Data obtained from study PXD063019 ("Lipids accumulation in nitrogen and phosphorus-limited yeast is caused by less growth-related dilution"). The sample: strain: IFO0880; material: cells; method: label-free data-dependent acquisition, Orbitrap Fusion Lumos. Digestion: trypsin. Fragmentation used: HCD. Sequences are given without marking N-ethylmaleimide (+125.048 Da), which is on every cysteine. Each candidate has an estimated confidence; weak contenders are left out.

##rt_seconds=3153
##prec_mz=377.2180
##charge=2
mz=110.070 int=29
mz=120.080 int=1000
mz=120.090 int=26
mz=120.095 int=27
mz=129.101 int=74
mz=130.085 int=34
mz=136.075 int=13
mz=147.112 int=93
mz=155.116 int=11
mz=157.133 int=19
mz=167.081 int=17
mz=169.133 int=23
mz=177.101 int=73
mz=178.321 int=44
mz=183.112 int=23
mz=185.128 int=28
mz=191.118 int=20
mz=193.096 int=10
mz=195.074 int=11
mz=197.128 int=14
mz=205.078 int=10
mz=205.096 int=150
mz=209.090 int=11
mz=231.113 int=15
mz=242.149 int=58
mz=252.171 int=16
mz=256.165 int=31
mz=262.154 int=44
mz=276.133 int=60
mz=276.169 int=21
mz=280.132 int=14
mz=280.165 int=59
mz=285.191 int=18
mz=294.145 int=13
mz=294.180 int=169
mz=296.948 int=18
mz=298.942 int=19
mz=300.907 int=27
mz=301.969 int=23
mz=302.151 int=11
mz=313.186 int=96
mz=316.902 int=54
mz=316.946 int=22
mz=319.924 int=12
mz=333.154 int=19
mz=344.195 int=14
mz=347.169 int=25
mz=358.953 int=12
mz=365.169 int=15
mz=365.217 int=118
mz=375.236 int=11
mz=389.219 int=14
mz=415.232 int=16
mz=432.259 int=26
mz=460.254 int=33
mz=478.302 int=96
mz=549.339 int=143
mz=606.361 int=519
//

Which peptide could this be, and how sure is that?
FGALAFK
Estimated confidence: 99%
Runners-up: -

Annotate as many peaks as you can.
120.080 [immonium F], 606.361 [y6], 294.180 [y2], 205.096 [b2], 549.339 [y5], 365.217 [y3], 313.186 [internal GALA], 478.302 [y4], 147.112 [y1], 129.101 [y1-H2O], 177.101 [a2], 276.133 [b3], 242.149 [internal GAL], 130.085 [y1-NH3], 460.254 [b5], 256.165 [internal ALA], 185.128 [internal AL], 432.259 [a5], 276.169 [y2-H2O], 157.133 [internal AL-CO], 389.219 [b4]

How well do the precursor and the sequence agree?
The calculated value is m/z 377.2183, and the resulting error is -0.9 ppm.

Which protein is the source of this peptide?
RHTO0S08e03114g1_1 (RHTO0S_08e03114g, A0A061B1B0, Rhodotorula toruloides), residues 932 to 938; the same sequence is also encoded elsewhere (other genes: 2).